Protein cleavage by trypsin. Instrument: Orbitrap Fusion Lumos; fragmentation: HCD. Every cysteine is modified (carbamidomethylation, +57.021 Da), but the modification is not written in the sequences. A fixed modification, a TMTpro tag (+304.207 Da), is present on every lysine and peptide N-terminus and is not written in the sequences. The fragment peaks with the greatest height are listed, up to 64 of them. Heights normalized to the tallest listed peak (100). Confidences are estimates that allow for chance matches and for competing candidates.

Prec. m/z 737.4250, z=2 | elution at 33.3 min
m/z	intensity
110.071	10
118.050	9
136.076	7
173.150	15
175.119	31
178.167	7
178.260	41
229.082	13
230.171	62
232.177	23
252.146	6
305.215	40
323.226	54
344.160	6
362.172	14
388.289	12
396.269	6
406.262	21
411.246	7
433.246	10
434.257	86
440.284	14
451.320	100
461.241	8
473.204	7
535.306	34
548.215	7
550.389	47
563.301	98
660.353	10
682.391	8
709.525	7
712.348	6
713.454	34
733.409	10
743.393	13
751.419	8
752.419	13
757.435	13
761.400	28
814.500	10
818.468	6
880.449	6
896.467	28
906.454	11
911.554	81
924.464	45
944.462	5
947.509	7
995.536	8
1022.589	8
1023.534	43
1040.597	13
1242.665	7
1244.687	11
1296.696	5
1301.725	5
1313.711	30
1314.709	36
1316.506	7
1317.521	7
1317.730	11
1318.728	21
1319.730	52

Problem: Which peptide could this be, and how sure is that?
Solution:
#1 EEPTYVK, probability 0.99

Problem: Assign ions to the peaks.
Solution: 451.320 is y1, 550.389 is y2, 713.454 is y3, 814.500 is y4, 911.554 is y5, 1040.597 is y6, 434.257 is b1, 563.301 is b2, 660.353 is b3, 761.400 is b4, 924.464 is b5, 1023.534 is b6, 1022.589 is y6-H2O, 743.393 is b4-H2O, 906.454 is b5-H2O, 406.262 is a1, 535.306 is a2, 733.409 is a4, 896.467 is a5, 995.536 is a6, 344.160 is int. PTY-H2O, 362.172 is int. PTY, 461.241 is int. PTYV, 136.076 is imm Y, 305.215 is tag ion

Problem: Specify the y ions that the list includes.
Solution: y1, y2, y3, y4, y5 and y6.

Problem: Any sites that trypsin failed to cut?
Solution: It has none.

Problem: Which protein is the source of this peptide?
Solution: Cytochrome c oxidase subunit 1 (Mtco1, P00397), residues 506 to 512 (other genes whose proteins hold it: 3).